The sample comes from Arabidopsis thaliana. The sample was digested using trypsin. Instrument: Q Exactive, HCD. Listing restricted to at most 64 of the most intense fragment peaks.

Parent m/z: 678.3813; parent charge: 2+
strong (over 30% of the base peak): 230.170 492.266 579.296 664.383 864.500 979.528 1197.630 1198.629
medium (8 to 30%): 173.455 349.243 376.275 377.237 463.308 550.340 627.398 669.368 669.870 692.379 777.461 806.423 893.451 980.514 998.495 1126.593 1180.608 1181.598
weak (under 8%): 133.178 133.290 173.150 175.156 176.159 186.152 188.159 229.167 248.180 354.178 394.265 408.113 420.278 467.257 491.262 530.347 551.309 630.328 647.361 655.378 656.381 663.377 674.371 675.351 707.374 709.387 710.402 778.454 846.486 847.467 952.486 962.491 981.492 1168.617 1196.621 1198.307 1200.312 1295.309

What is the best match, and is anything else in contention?
[TMT6plex]-FDSINSSK[TMT6plex] (prob. 0.99)

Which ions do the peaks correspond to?
y1 at 376.275, y2 at 463.308, y3 at 550.340, y4 at 664.383, y5 at 777.461, y6 at 864.500, y7 at 979.528, b1 at 377.237, b2 at 492.266, b3 at 579.296, b4 at 692.379, b5 at 806.423, b6 at 893.451, y4-NH3 at 647.361, y6-H2O at 846.486, y6-NH3 at 847.467, b4-H2O at 674.371, b7-H2O at 962.491, a1 at 349.243, a3 at 551.309, precursor-H2O++ at 669.368, precursor-NH3++ at 669.870, intact tag at 230.170

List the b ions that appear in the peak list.
b1, b2, b3, b4, b5 and b6.